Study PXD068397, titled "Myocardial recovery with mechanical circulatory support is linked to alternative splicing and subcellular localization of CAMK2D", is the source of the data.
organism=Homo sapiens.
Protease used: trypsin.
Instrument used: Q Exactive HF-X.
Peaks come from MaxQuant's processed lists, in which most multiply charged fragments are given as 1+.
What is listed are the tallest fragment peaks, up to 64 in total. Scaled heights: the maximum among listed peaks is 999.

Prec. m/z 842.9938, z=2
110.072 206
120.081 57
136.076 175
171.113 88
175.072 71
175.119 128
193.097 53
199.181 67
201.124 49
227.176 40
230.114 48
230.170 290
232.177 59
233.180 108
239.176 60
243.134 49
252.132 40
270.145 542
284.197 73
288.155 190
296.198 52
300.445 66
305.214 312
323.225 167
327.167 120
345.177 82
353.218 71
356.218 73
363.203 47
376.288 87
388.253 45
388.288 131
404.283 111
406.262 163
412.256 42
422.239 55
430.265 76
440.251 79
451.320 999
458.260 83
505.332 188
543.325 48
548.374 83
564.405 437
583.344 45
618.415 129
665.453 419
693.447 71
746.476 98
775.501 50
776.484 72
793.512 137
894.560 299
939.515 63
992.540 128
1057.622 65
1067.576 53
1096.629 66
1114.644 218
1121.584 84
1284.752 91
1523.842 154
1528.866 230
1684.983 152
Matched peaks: y(1) 451.320, y(2) 564.405, y(3) 693.447, y(5) 939.515, y(6) 1067.576, b(1) 406.262, b(2) 505.332, b(3) 618.415, b(4) 746.476, b(6) 992.540, b(7) 1121.584, prec 1684.983, whole tag 305.214
Likeliest peptide: (+304.21)-TVLQMDELK(+304.21) [0.99]
Calculated mass: 1683.9726 Da
Share of listed intensity explained: 33%
Backbone bonds with an ion: 7 of 8
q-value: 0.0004
Observed mass: 1683.973 Da